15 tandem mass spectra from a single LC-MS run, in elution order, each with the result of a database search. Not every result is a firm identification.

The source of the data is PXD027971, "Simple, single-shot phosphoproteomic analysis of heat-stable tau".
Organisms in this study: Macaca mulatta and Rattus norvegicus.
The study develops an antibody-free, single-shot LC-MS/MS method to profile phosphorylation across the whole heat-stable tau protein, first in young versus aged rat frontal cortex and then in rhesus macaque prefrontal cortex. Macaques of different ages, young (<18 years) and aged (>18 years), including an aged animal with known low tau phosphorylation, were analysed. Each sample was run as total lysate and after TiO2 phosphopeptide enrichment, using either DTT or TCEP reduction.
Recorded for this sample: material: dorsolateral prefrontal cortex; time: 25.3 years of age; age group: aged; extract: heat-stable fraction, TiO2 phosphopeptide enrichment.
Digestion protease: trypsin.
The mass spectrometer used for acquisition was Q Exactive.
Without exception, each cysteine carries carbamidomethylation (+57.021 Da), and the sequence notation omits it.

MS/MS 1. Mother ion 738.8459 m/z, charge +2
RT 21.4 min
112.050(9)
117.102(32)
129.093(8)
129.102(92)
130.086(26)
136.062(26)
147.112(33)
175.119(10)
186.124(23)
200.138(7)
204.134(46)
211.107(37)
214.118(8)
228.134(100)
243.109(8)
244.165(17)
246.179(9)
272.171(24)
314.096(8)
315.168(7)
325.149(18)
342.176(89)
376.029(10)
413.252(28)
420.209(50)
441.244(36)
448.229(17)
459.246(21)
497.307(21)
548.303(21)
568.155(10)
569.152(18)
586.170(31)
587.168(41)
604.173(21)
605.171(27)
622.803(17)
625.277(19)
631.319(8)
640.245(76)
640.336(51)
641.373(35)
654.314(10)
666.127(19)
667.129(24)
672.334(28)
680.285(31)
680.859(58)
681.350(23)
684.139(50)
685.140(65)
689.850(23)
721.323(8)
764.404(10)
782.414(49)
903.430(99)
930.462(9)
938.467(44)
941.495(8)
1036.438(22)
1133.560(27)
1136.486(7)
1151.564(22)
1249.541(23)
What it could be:
1. VQNVSS[+79.9663]PHKSEGK - 95%
Modifications: phosphorylation on S6
Share of listed intensity explained: 43%
Ion assignments: 129.102: y1-H2O, 130.086: y1-NH3, 147.112: y1, 186.124: y2-H2O, 200.138: a2, 204.134: y2, 211.107: b2-NH3, 228.134: b2, 315.168: y3-H2O, 325.149: b3-NH3, 342.176: b3, 413.252: a4, 420.209: y4, 441.244: b4, 548.303: y5, 625.277: y11++, 689.850: parent-H3PO4++, 764.404: y7-H2O, 782.414: y7, 938.467: y9-H3PO4, 1036.438: y9, 1249.541: y11

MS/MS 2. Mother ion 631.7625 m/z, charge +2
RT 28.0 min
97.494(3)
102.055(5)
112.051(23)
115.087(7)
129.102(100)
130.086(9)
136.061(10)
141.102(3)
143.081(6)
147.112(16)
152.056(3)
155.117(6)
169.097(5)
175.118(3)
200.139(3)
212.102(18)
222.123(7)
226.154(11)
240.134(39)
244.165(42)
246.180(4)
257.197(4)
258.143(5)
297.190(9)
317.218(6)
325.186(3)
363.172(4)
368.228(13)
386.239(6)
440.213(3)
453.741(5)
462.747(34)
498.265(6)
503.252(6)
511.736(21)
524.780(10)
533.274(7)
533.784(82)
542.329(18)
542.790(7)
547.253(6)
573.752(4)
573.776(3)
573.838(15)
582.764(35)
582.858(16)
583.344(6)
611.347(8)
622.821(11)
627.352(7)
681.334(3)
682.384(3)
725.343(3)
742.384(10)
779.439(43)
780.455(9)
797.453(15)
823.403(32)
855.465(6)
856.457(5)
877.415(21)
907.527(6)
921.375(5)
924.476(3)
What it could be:
1. AAS[+79.9663]LDTRGS[+79.9663]PK - 70%
2. AAS[+79.9663]LDT[+79.9663]RGSPK - 30%
The doubt is over which residue is modified.
Ion assignments (first sequence): 115.087: a2, 129.102: y1-H2O, 130.086: y1-NH3, 143.081: b2, 147.112: y1, 212.102: b3-H3PO4, 226.154: y2-H2O, 244.165: y2, 325.186: b4-H3PO4, 363.172: y6++, 440.213: b5-H3PO4, 511.736: y9-H3PO4++, 547.253: y10-H3PO4++, 627.352: y6-H3PO4, 742.384: y7-H3PO4, 855.465: y8-H3PO4, 921.375: b9-H3PO4

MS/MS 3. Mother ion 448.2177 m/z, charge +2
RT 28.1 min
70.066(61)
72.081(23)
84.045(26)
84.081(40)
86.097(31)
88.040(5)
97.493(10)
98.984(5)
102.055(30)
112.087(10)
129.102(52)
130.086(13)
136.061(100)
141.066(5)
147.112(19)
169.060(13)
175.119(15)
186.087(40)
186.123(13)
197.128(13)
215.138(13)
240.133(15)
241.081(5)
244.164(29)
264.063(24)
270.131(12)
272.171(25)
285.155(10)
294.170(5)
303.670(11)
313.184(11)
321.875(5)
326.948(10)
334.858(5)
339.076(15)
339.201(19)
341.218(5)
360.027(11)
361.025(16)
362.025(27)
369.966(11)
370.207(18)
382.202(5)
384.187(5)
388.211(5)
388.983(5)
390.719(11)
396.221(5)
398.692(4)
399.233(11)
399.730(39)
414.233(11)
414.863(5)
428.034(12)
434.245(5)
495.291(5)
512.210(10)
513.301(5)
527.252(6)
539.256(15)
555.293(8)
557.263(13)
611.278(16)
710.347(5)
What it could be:
1. ANVVTS[+79.9663]PK - 95%
2. ANVVT[+79.9663]SPK - 5%
The doubt is over which residue is modified.
Modifications: phosphorylation on S6
Share of listed intensity explained: 36%
Ion assignments (first sequence): 70.066: immonium P, 72.081: immonium V, 84.081: immonium K-NH3, 129.102: y1-H2O, 130.086: y1-NH3, 147.112: y1, 169.060: b2-NH3, 186.087: b2, 244.164: y2, 285.155: b3, 313.184: y3-H3PO4, 399.233: parent-H3PO4++, 414.233: y4-H3PO4, 512.210: y4, 513.301: y5-H3PO4, 611.278: y5, 710.347: y6

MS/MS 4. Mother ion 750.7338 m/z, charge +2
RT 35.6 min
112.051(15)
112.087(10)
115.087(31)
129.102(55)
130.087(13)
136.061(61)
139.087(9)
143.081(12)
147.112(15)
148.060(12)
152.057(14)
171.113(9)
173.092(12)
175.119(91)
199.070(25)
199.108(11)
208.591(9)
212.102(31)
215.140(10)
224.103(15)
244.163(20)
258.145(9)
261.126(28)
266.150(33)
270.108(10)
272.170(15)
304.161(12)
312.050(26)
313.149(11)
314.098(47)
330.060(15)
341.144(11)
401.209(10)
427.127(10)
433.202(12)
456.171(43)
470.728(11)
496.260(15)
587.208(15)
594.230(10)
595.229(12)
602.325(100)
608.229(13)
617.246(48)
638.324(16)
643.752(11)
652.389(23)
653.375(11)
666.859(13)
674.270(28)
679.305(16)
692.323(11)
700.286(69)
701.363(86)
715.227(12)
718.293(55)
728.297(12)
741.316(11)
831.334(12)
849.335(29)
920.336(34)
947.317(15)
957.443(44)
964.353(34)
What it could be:
1. AAS[+79.9663]EDMTS[+79.9663]DEER - 99%
Modifications: phosphorylation on S3 and phosphorylation on S8
Share of listed intensity explained: 28%
Ion assignments: 112.087: immonium R-NH3, 115.087: a2, 143.081: b2, 175.119: y1, 212.102: b3-H3PO4, 304.161: y2, 341.144: b4-H3PO4, 433.202: y3, 456.171: b5-H3PO4, 587.208: b6-H3PO4, 617.246: y5-H3PO4, 715.227: y5, 718.293: y6-H3PO4, 849.335: y7-H3PO4, 947.317: y7

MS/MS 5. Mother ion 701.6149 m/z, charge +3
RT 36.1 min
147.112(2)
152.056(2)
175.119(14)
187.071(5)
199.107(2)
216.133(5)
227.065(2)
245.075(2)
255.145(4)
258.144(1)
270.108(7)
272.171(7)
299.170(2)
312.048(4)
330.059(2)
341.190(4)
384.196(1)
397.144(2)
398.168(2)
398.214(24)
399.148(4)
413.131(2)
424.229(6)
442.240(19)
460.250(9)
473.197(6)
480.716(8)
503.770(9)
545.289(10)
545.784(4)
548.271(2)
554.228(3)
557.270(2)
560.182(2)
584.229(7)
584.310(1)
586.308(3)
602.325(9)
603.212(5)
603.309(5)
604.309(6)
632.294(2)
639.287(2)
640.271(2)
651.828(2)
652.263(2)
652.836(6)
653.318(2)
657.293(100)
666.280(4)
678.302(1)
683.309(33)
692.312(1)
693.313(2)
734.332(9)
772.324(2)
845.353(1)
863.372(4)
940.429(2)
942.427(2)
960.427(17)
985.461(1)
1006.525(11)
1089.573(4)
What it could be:
1. EDEGEPGDEGQPEGEGSQEK - 90%
Modifications: none
Share of listed intensity explained: 13%
Ion assignments: 147.112: y1, 227.065: b2-H2O, 245.075: b2, 258.144: y2-H2O, 413.131: b4-H2O, 480.716: y9++, 548.271: y5, 560.182: b5, 734.332: y7, 772.324: y15++, 845.353: y8-H2O, 863.372: y8, 942.427: y9-H2O, 960.427: y9

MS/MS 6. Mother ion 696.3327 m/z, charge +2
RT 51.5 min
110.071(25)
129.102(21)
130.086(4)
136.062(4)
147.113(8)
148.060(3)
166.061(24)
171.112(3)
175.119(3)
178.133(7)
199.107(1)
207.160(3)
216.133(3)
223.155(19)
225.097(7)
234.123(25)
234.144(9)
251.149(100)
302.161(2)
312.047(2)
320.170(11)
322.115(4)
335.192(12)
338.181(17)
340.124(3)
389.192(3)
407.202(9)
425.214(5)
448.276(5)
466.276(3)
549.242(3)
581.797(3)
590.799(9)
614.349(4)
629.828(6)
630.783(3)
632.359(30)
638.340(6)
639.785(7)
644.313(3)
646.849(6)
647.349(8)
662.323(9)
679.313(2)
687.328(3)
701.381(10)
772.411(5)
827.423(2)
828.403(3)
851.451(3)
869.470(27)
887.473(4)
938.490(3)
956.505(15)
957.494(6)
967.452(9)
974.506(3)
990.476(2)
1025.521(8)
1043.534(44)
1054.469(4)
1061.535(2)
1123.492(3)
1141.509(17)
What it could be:
1. LHSSPAS[+79.9663]PSLTSK - 99%
Modifications: phosphorylation on S7
Share of listed intensity explained: 74%
Ion assignments: 110.071: immonium H, 129.102: y1-H2O, 130.086: y1-NH3, 147.113: y1, 216.133: y2-H2O, 223.155: a2, 225.097: internal HS, 234.144: y2, 251.149: b2, 320.170: b3-H2O, 335.192: y3, 338.181: b3, 407.202: b4-H2O, 425.214: b4, 448.276: y4, 590.799: y12-H3PO4++, 614.349: y6-H2O, 630.783: y12-H2O++, 632.359: y6, 639.785: y12++, 662.323: b7-H3PO4, 687.328: parent-H2O++, 701.381: y7-H3PO4, 772.411: y8-H3PO4, 869.470: y9-H3PO4, 956.505: y10-H3PO4, 967.452: y9, 1043.534: y11-H3PO4, 1054.469: y10, 1123.492: y11-H2O, 1141.509: y11

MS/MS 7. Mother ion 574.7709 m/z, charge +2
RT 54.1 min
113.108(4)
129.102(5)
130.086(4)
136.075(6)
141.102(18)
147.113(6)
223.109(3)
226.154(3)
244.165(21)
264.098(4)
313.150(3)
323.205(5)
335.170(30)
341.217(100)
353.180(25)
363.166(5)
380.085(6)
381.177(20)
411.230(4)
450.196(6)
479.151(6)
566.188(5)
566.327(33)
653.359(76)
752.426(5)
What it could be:
1. QTS[+79.9663]VSGPAPPK - 55%
2. QT[+79.9663]SVSGPAPPK - 40%
The doubt is over which residue is modified.
Ion assignments (first sequence): 129.102: y1-H2O, 130.086: y1-NH3, 147.113: y1, 226.154: y2-H2O, 244.165: y2, 313.150: internal SGPA, 323.205: y3-H2O, 341.217: y3, 380.085: b3-NH3, 411.230: y9-H3PO4++, 479.151: b4-NH3, 566.188: b5-NH3, 566.327: y6, 653.359: y7, 752.426: y8

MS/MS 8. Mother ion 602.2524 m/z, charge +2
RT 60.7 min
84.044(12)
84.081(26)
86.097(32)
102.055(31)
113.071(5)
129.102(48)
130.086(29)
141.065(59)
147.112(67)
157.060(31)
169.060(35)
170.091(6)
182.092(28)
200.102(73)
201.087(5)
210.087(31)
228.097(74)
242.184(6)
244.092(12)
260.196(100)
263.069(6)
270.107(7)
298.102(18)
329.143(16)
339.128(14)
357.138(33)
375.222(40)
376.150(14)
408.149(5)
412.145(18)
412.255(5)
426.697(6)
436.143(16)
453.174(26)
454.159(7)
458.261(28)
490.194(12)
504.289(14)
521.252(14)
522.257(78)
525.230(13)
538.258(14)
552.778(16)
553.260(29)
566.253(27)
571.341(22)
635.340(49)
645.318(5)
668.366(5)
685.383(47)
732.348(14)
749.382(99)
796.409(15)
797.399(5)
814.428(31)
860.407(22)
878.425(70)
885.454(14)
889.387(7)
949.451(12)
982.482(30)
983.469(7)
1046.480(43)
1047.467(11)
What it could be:
1. SS[+79.9663]AENIM[+15.9949]DLK - 75%
2. S[+79.9663]SAENIM[+15.9949]DLK - 20%
The doubt is over which residue is modified.
Ion assignments (first sequence): 84.044: immonium E-H2O, 84.081: immonium K-NH3, 86.097: immonium L/I, 102.055: immonium E, 129.102: y1-H2O, 130.086: y1-NH3, 147.112: y1, 157.060: b2-H3PO4, 201.087: internal AE, 228.097: b3-H3PO4, 242.184: y2-H2O, 244.092: internal EN, 260.196: y2, 263.069: internal M[+15.9949]D, 357.138: b4-H3PO4, 375.222: y3, 376.150: internal IM[+15.9949]D, 458.261: y4-CH4SO, 490.194: internal NIM[+15.9949]D, 522.257: y4, 553.260: parent-H3PO4++, 571.341: y5-CH4SO, 635.340: y5, 685.383: y6-CH4SO, 749.382: y6, 814.428: y7-CH4SO, 860.407: y7-H2O, 878.425: y7

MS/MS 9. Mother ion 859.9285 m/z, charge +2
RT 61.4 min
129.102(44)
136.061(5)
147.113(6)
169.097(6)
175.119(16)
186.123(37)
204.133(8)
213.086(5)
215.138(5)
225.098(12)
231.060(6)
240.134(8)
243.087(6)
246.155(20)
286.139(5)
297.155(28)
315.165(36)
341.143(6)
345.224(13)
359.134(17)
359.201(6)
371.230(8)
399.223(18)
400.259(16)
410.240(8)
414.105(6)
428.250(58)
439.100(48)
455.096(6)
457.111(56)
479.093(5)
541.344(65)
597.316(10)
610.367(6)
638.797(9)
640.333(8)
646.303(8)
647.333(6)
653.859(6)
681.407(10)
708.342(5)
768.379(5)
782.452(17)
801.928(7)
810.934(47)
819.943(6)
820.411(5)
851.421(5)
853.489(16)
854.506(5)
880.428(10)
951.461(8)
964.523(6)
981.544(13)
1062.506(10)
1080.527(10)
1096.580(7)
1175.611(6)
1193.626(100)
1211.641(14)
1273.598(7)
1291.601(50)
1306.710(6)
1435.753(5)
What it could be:
1. GKELPDQATAS[+79.9663]PVVAR - 99%
Modifications: phosphorylation on S11
Share of listed intensity explained: 65%
Ion assignments: 169.097: b2-NH3, 175.119: y1, 186.123: b2, 213.086: internal PD, 246.155: y2, 297.155: b3-H2O, 315.165: b3, 341.143: internal PDQ, 345.224: y3, 371.230: internal KEL, 410.240: b4-H2O, 428.250: b4, 541.344: y5, 597.316: y12-H3PO4++, 610.367: y6-H3PO4, 640.333: b6, 646.303: y12++, 653.859: y13-H3PO4++, 681.407: y7-H3PO4, 708.342: y6, 768.379: b7, 782.452: y8-H3PO4, 810.934: parent-H3PO4++, 853.489: y9-H3PO4, 880.428: y8, 951.461: y9, 981.544: y10-H3PO4, 1080.527: b11-H3PO4, 1096.580: y11-H3PO4, 1193.626: y12-H3PO4, 1273.598: y12-H2O, 1291.601: y12, 1306.710: y13-H3PO4, 1435.753: y14-H3PO4

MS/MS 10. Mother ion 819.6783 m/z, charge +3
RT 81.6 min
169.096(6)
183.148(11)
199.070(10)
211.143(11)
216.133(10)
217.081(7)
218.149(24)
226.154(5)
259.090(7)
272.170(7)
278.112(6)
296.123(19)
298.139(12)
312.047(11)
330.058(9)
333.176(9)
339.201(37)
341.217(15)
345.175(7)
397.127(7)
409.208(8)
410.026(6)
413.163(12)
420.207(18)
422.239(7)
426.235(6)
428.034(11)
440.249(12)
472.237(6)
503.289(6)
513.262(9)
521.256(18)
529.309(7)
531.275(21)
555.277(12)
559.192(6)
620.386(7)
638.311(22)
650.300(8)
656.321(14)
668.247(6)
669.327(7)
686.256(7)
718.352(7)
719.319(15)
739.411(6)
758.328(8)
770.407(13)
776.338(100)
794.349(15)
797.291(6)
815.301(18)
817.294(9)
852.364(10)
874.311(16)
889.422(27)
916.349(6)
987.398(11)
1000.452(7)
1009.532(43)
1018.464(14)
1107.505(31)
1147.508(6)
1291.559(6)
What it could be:
1. ESPLQTPAEDGSEELGS[+79.9663]ETSDAK - 99%
Modifications: phosphorylation on S17
Share of listed intensity explained: 59%
Ion assignments: 169.096: internal PA, 183.148: internal PL-CO, 199.070: b2-H2O, 211.143: internal PL, 217.081: b2, 218.149: y2, 259.090: internal EE, 296.123: b3-H2O, 298.139: internal PAE, 333.176: y3, 339.201: internal PLQ, 409.208: b4-H2O, 413.163: internal PAED, 420.207: y4, 426.235: internal SPLQ, 440.249: internal PLQT, 521.256: y5, 555.277: b5, 638.311: b6-H2O, 650.300: y6, 656.321: b6, 719.319: y7-H3PO4, 776.338: y8-H3PO4, 817.294: y7, 852.364: y17-H3PO4++, 874.311: y8, 889.422: y9-H3PO4, 987.398: y9, 1018.464: y10-H3PO4, 1147.508: y11-H3PO4, 1291.559: y13-H3PO4

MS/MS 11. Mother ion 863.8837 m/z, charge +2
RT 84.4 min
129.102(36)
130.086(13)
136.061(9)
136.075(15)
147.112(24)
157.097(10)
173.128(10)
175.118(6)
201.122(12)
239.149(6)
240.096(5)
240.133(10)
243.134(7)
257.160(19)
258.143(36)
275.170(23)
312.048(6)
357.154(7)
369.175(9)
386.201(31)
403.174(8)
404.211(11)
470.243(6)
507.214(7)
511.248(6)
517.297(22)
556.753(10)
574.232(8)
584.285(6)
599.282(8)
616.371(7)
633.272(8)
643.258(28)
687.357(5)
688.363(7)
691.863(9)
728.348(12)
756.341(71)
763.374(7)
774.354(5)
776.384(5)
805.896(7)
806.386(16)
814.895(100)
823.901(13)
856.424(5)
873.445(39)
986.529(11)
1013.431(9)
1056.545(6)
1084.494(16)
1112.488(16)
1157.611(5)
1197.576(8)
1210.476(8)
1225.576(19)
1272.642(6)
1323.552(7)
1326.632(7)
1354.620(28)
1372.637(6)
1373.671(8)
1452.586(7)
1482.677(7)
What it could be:
1. MDRGNS[+79.9663]LPCVLEQK - 99%
Modifications: phosphorylation on S6
Share of listed intensity explained: 71%
Ion assignments: 129.102: y1-H2O, 130.086: y1-NH3, 147.112: y1, 243.134: internal LE, 257.160: y2-H2O, 258.143: y2-NH3, 275.170: y2, 386.201: y3-H2O, 403.174: b3, 404.211: y3, 470.243: internal LPCV, 507.214: b9-H3PO4++, 517.297: y4, 556.753: b10-H3PO4++, 574.232: b5, 599.282: internal PCVLE, 616.371: y5, 643.258: b6-H3PO4, 691.863: y12-H3PO4++, 756.341: b7-H3PO4, 776.384: y6, 814.895: parent-H3PO4++, 856.424: y7-NH3, 873.445: y7, 986.529: y8, 1013.431: b9-H3PO4, 1112.488: b10-H3PO4, 1210.476: b10, 1225.576: b11-H3PO4, 1323.552: b11, 1354.620: b12-H3PO4, 1452.586: b12, 1482.677: b13-H3PO4

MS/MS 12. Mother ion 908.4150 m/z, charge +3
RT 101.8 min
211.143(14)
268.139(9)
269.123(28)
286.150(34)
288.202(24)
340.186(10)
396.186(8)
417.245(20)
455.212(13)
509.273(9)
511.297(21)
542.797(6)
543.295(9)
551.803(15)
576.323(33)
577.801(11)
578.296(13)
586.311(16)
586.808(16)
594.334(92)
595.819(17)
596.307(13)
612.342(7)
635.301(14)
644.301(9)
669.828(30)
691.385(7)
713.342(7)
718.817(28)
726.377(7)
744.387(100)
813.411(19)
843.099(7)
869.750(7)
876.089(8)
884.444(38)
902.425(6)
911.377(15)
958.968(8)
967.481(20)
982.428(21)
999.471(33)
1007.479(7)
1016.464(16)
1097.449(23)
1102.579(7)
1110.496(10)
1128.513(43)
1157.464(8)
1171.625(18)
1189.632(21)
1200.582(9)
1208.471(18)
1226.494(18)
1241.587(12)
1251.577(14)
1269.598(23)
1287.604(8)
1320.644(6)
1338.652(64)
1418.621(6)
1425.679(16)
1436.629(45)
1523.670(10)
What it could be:
1. ERPKT[+79.9663]PPSNLSPIEDAS[+79.9663]PTEELR - 80%
2. ERPKTPPS[+79.9663]NLSPIEDAS[+79.9663]PTEELR - 20%
The doubt is over which residue is modified.
Ion assignments (first sequence): 211.143: internal PI, 268.139: b2-H2O, 269.123: b2-NH3, 286.150: b2, 288.202: y2, 340.186: internal PIE, 396.186: internal PPSN, 417.245: y3, 455.212: internal PIED, 509.273: internal PPSNL, 511.297: b4, 551.803: b10-H3PO4++, 594.334: b5-H3PO4, 596.307: internal PPSNLS, 635.301: b11-H2O++, 644.301: b11++, 669.828: y12-H3PO4++, 691.385: b6-H3PO4, 713.342: y13-H3PO4++, 718.817: y12++, 726.377: y6-H2O, 744.387: y6, 813.411: y7-H3PO4, 884.444: y8-H3PO4, 911.377: y7, 967.481: y18-H3PO4++, 982.428: y8, 999.471: y9-H3PO4, 1016.464: y18++, 1097.449: y9, 1128.513: y10-H3PO4, 1189.632: b11-H3PO4, 1200.582: b10, 1208.471: y10-H2O, 1226.494: y10, 1241.587: y11-H3PO4, 1269.598: b11-H2O, 1287.604: b11, 1338.652: y12-H3PO4, 1418.621: y12-H2O, 1425.679: y13-H3PO4, 1436.629: y12, 1523.670: y13

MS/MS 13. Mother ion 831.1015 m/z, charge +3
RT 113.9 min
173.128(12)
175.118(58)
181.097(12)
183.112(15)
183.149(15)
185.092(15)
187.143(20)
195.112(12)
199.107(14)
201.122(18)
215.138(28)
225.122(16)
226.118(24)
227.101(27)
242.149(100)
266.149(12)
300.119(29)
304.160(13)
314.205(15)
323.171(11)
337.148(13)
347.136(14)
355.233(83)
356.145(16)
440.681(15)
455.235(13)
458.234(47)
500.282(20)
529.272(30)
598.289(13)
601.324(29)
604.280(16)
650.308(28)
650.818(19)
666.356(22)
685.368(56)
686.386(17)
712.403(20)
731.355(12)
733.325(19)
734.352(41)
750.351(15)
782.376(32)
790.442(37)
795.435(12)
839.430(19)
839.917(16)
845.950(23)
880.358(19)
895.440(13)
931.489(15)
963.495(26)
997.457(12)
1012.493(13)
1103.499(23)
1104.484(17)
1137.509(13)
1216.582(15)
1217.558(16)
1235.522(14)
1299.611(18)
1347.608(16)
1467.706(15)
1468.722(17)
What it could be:
1. IQLIAM[+15.9949]QPIPAPPVQRPS[+79.9663]PADR - 90%
Modifications: oxidation on M6 and phosphorylation on S18
Share of listed intensity explained: 51%
Ion assignments: 175.118: y1, 181.097: y3++, 195.112: internal PP, 225.122: b2-NH3, 226.118: internal QP, 242.149: b2, 266.149: internal PAP, 347.136: internal AM[+15.9949]Q, 355.233: b3, 458.234: y4, 601.324: y11-H3PO4++, 650.308: y11++, 685.368: y13-H3PO4++, 686.386: b6, 734.352: y13++, 782.376: y14-NH3++, 790.442: y15-H3PO4++, 839.430: y15++, 963.495: y18-H3PO4++, 1012.493: y18++, 1299.611: y11, 1467.706: y13, 1468.722: y13 isotope

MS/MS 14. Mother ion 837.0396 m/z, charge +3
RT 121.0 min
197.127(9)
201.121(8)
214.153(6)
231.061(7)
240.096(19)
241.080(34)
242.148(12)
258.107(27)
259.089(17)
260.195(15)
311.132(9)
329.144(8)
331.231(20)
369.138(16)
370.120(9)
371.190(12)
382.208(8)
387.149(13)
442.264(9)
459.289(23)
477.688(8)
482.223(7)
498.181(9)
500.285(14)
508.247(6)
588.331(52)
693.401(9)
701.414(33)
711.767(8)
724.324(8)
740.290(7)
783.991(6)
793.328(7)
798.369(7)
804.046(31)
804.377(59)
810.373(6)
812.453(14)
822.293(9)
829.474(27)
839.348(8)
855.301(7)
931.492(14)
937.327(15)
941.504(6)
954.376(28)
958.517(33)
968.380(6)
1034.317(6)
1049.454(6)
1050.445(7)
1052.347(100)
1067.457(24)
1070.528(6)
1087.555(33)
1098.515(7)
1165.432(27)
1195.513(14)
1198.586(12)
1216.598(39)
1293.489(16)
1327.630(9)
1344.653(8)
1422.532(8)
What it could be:
1. VPGQGS[+79.9663]SEDDLQEEEQIEQAIK - 60%
2. VPGQGSS[+79.9663]EDDLQEEEQIEQAIK - 35%
The doubt is over which residue is modified.
Ion assignments (first sequence): 197.127: b2, 214.153: internal LQ-CO, 231.061: internal DD, 240.096: internal QE-H2O, 241.080: internal EE-H2O, 242.148: internal LQ, 258.107: internal QE, 259.089: internal EE, 260.195: y2, 311.132: internal EQA-H2O, 329.144: internal EQA, 331.231: y3, 369.138: internal QEE-H2O, 371.190: internal LQE, 382.208: b4, 387.149: internal QEE, 442.264: y4-NH3, 459.289: y4, 508.247: b6-H3PO4, 588.331: y5, 701.414: y6, 724.324: b8-H3PO4, 804.377: parent-H3PO4+++, 812.453: y7-NH3, 822.293: b8, 829.474: y7, 839.348: b9-H3PO4, 937.327: b9, 954.376: b10-H3PO4, 958.517: y8, 1052.347: b10, 1067.457: b11-H3PO4, 1070.528: y9-NH3, 1087.555: y9, 1165.432: b11, 1195.513: b12-H3PO4, 1198.586: y10-H2O, 1216.598: y10, 1293.489: b12, 1327.630: y11-NH3, 1344.653: y11, 1422.532: b13

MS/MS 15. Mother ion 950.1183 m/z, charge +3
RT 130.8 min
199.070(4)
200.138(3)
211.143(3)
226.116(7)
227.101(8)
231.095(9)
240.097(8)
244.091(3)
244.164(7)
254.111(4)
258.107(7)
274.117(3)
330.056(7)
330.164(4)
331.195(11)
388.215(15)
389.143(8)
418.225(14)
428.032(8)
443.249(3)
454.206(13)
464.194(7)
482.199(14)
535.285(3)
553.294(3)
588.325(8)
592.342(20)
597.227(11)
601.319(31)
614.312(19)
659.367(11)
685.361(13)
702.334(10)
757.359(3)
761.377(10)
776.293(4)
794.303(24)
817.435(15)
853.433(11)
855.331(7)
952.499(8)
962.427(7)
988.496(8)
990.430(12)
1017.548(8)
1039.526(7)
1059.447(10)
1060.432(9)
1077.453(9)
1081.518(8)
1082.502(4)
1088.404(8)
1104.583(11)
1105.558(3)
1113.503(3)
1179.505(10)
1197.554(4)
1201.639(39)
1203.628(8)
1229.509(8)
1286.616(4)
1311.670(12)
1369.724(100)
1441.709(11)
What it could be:
1. QPSWDQS[+79.9663]PVSSTVPAPSSLSAAAVSPSK - 85%
Modifications: phosphorylation on S7
Share of listed intensity explained: 47%
Ion assignments: 226.116: b2, 244.091: internal DQ, 274.117: internal SW, 331.195: y3, 389.143: internal SWD, 418.225: y4, 482.199: b4-NH3, 553.294: internal PAPSSL, 588.325: y6, 597.227: b5-NH3, 601.319: y13++, 659.367: y7, 685.361: y15++, 817.435: y9, 1017.548: y11, 1088.404: b9-NH3, 1104.583: y12, 1201.639: y13, 1369.724: y15